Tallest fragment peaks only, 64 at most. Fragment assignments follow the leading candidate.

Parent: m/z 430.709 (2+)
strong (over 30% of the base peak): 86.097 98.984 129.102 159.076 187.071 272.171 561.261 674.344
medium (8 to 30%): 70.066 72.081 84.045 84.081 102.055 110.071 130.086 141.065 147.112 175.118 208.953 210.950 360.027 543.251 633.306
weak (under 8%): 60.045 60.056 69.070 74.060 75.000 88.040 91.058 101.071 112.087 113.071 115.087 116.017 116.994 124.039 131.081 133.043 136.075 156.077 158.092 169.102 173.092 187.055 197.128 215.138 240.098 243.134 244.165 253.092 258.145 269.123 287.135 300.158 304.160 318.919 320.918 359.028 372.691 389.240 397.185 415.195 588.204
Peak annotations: y1 +R 175.118; y2 +E 304.160; y4 +EQ 561.261; y5 +I 674.344; b2 +GE 187.071; b3 +I 300.158; y1-NH3 158.092; y2-NH3 287.135; y3-NH3 415.195; y4-H2O 543.251; a2 159.076; imm E-H2O 84.045; imm L/I 86.097; imm Q 101.071; imm E 102.055; imm R-NH3 112.087
Likeliest peptide: GEIEQER 85%
PTMs: none
Molecular formula: C34H57N11O15
Calculated mass: 859.4036 Da

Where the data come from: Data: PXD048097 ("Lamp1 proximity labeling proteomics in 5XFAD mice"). Material from Mus musculus was analysed. Recorded for this sample: treatment: proximity labeling with Lamp1 bait. Enzyme used for proteolysis: trypsin. Fragmentation was carried out by HCD, with Q Exactive as the instrument.